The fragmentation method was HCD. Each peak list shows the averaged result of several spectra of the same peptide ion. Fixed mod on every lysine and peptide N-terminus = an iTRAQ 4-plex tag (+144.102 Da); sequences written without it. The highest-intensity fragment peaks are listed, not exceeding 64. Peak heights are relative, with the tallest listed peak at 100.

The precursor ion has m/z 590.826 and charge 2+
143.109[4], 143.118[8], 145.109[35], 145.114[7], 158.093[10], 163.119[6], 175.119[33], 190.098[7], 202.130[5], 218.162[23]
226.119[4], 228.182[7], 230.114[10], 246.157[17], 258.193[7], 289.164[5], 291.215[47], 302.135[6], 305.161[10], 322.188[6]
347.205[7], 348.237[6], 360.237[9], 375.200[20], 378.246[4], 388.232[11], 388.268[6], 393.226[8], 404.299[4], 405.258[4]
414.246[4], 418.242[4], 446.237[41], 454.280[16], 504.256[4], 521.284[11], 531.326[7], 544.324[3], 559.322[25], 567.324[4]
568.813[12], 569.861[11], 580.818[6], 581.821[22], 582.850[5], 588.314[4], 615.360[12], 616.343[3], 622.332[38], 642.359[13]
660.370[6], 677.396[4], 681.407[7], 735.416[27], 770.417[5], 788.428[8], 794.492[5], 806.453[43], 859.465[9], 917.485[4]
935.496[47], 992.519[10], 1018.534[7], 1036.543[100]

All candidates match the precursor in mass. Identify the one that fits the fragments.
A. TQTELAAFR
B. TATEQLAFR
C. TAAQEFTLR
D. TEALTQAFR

D, which is TEALTQAFR. A count of matched b and y ions gives 7 for A, 8 for B, 4 for C and 15 for D.

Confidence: very high, 99%
Ion assignments: whole tag (145.109), y1-17 (158.093), y1 (175.119), a1 (218.162), internal-TQ (230.114), b1 (246.157), y2-17 (305.161), y2 (322.188), a2 (347.205), b2 (375.200), y3 (393.226), a3 (418.242), b3 (446.237), y4-17 (504.256), y4 (521.284), a4 (531.326), b4 (559.322), precursor-18^2 (581.821), y5 (622.332), b5-18 (642.359), b5 (660.370), y6 (735.416), b6-18 (770.417), b6 (788.428), y7 (806.453), b7 (859.465), y8-18 (917.485), y8 (935.496)